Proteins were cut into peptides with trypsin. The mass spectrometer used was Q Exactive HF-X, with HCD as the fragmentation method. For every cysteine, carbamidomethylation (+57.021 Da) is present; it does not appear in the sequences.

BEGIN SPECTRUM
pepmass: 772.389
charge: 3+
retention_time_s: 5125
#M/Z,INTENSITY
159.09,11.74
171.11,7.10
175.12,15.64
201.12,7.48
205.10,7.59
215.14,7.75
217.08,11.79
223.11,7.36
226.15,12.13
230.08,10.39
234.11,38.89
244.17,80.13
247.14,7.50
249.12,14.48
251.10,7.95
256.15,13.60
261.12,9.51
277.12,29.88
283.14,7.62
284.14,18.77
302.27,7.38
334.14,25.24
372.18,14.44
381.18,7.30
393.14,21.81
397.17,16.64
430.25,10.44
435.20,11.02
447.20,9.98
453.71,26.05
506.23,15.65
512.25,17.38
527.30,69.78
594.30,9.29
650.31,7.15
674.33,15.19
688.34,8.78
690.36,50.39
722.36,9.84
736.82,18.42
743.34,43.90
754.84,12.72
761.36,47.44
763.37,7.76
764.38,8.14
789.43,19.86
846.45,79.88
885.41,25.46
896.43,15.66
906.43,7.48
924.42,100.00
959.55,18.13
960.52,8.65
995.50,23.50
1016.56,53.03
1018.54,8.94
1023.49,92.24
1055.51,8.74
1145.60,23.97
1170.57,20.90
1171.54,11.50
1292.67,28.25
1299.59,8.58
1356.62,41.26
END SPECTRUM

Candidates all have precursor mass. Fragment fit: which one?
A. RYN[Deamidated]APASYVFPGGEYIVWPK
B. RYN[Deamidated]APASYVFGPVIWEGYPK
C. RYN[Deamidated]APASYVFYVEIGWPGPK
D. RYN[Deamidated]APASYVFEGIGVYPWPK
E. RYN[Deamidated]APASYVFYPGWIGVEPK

Which one? D, RYN[Deamidated]APASYVFEGIGVYPWPK.

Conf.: 98%
Fragment matches: y2 at 244.17 | y3 at 430.25 | y4 at 527.30 | y5 at 690.36 | y6 at 789.43 | y7 at 846.45 | y8 at 959.55 | y9 at 1016.56 | y10 at 1145.60 | y11 at 1292.67 | b3 at 435.20 | b4 at 506.23 | b6 at 674.33 | b7 at 761.36 | b7++ at 381.18 | b8 at 924.42 | b9 at 1023.49 | b9++ at 512.25 | b10 at 1170.57 | b11 at 1299.59 | b11++ at 650.31 | b12 at 1356.62 | y2-H2O at 226.15 | b7-H2O at 743.34 | b7-H2O++ at 372.18 | b8-H2O++ at 453.71 | a8 at 896.43 | a9 at 995.50 | int GI at 171.11 | int SY-CO at 223.11 | int VF at 247.14 | int FE-CO at 249.12 | int SY at 251.10 | int PW-CO at 256.15 | int YP at 261.12 | int FE at 277.12 | int PW at 284.14 | int FEG at 334.14 | imm(W) at 159.09